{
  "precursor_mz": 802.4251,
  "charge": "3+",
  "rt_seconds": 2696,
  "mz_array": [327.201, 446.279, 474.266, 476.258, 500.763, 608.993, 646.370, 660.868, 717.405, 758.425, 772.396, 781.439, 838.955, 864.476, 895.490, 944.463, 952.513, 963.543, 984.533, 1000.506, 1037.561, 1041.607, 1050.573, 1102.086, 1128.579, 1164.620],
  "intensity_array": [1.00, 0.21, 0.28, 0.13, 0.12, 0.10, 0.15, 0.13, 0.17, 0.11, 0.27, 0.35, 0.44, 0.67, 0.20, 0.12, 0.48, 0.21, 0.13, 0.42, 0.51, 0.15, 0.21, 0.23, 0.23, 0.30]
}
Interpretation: RTTEGLNLDQLNSVFAAVGFPR - highly likely, 90%
Theoretical neutral mass: 2404.2499 Da | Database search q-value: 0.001 | Measured neutral mass: 2404.253 Da | Residues whose order the peaks leave open: R1-N7, L8-D9, A17-V18, G19-R22
Labelled peaks: 476.258 [y4] | 646.370 [y6] | 717.405 [y7] | 864.476 [y8] | 963.543 [y9] | 1050.573 [y10] | 1164.620 [y11] | 772.396 [b7] | 1000.506 [b9] | 500.763 [b9++] | 1128.579 [b10]

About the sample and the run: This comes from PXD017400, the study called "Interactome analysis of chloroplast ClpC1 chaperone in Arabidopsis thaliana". Derived from Arabidopsis thaliana. Sample conditions: material: rosette leaf, StrepTactin affinity eluate. The protein sample was treated with trypsin for digestion. Instrument | Q Exactive.